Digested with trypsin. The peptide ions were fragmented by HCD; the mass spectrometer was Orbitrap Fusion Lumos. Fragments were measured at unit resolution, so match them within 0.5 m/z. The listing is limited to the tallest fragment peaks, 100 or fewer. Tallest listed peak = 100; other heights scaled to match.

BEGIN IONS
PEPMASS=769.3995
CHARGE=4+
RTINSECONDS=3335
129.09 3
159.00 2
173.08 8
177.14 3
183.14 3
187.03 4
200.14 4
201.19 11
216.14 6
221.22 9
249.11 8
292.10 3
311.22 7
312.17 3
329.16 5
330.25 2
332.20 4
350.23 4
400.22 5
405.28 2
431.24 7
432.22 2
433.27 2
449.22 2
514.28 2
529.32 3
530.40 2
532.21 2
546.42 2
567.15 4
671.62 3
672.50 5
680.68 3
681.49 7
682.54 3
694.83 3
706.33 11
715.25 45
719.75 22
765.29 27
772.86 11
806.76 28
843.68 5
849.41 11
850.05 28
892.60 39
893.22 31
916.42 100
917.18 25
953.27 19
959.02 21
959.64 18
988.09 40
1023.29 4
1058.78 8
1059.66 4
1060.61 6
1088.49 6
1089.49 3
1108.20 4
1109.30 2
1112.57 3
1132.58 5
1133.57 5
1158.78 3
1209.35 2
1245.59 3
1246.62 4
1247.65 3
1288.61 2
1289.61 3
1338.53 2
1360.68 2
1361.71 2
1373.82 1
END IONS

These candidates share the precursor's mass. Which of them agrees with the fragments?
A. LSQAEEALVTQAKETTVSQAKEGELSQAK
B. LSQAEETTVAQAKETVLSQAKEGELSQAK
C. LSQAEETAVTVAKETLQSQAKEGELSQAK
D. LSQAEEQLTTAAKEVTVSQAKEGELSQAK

Option: B; peptide: LSQAEETTVAQAKETVLSQAKEGELSQAK. Number of matched b and y ions: 22 for A, 30 for B, 25 for C and 22 for D.

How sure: 0.99
Marked peaks: y26^3+ = 916.42 | y28^3+ = 988.09 | y25^3+ = 892.60 | y23^3+ = 806.76 | precursor-H2O^4+ = 765.29 | y18^2+ or y27^3+ = 959.02 | y20^3+ = 706.33 | y24^3+ = 849.41 | y22^3+ = 772.86 | b2 = 201.19 | y20^2+ = 1058.78 | a2 = 173.08 | b3-H2O = 311.22 | y10 = 1060.61 | b4 = 400.22 | y2-H2O = 200.14 | y19^2+ = 1023.29 | y1-H2O = 129.09 | b2-H2O = 183.14 | y23^2+ = 1209.35 | y25^2+ = 1338.53 | y4 = 433.27 | y5 = 546.42